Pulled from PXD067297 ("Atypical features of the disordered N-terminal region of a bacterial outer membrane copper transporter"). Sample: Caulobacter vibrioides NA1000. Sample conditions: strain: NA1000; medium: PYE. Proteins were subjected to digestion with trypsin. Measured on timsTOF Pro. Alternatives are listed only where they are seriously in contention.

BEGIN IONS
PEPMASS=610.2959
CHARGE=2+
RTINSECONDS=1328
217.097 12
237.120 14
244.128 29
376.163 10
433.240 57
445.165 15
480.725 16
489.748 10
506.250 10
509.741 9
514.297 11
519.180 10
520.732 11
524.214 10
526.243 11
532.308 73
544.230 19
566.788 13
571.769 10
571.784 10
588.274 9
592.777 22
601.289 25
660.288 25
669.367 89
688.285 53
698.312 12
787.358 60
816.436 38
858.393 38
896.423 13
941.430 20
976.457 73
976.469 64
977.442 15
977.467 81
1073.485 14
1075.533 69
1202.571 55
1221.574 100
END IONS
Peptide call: SGVC(cam)FHVATNK (confident)
Modifications: carbamidomethylation on C4
Chemical formula: C52H82N16O16S
Theoretical neutral mass: 1218.5815 Da
Backbone bonds with an ion: 9 of 10
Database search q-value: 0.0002
Protein match: Lipoprotein (CCNA_01534, A0A0H3C865)
Position in protein: 31-41
Organism: Caulobacter vibrioides
Neutral mass: 1218.577 Da
Termini: one end was not made by the enzyme
Assignments: 244.128 is b3; 433.240 is y4; 445.165 is internal C(cam)FH; 514.297 is y5-H2O; 532.308 is y5; 544.230 is internal VC(cam)FH; 566.788 is y10^2; 601.289 is prec-H2O^2; 660.288 is a6; 669.367 is y6; 688.285 is b6; 787.358 is b7; 816.436 is y7; 858.393 is b8; 941.430 is b9-H2O; 976.469 is y8; 1073.485 is b10; 1075.533 is y9